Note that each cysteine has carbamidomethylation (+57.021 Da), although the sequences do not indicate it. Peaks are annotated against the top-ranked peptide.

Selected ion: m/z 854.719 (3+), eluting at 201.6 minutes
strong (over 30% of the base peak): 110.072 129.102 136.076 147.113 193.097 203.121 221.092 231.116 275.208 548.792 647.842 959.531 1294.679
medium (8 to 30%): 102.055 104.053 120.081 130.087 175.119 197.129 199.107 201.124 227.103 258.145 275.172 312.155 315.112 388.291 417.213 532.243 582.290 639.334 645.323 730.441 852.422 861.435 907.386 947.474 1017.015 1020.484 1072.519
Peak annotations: 147.113 -> y1 +K, 275.208 -> y2 +K, 388.291 -> y3 +I, 730.441 -> y6 +IND, 548.792 -> y10(2+), 1294.679 -> y12 +PT, 647.842 -> y12(2+), 221.092 -> b2 +GY, 129.102 -> y1-18, 130.087 -> y1-17, 639.334 -> y12-17(2+), 861.435 -> y16-98(2+), 417.213 -> b4-98, 532.243 -> b5-98, 645.323 -> b6-98, 193.097 -> a2, 199.107 -> int PT, 104.053 -> immonium M, 110.072 -> immonium H, 136.076 -> immonium Y
Putative peptide: GYLT[Phospho]DLNS[Phospho]MIPTHGGDINDIKK - near certain
Modifications: phosphorylation on T4 and phosphorylation on S8; Chemical formula: C104H170N28O41P2S; Monoisotopic mass: 2561.1274 Da; Intensity explained: 65%; Bond coverage: 7 of 21; Source protein: Pre-mRNA-processing factor 6 (PRPF6, O94906); Organism: Homo sapiens

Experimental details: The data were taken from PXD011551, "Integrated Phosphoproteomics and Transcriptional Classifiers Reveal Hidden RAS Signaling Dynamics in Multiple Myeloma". Material from Homo sapiens was analysed. Sample details: health: multiple myeloma; strain: MM.1S; extract: phosphopeptide enrichment (Fe3+-IMAC). Enzyme: trypsin. For these measurements the instrument was Q Exactive Plus and fragmentation was done by HCD.